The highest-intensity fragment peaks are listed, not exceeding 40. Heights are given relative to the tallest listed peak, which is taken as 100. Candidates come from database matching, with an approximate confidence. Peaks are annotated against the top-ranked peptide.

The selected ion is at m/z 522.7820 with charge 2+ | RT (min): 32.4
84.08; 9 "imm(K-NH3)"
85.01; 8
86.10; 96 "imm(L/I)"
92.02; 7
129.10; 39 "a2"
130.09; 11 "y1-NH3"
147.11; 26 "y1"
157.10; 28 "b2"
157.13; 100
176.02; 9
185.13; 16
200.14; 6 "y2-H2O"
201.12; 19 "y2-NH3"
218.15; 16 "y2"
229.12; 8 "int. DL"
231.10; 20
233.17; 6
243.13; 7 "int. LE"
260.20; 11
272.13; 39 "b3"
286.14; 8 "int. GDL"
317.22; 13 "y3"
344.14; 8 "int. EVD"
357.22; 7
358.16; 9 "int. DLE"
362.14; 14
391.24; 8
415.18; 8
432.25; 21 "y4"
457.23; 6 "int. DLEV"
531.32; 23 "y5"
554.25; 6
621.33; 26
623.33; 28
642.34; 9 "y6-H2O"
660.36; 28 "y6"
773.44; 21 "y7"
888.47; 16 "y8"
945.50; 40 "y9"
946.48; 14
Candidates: {"VGDLEVDVAK": 0.99}
Precursor mass error: -0.4 ppm; Organism: Gibberella zeae; Order not fixed by the main ion series: none

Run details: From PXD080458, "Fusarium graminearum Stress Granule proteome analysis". The sample material stems from Fusarium graminearum. Recorded for this sample: extract: stress granule-enriched fraction. Cleaved with trypsin. Instrument | Q Exactive.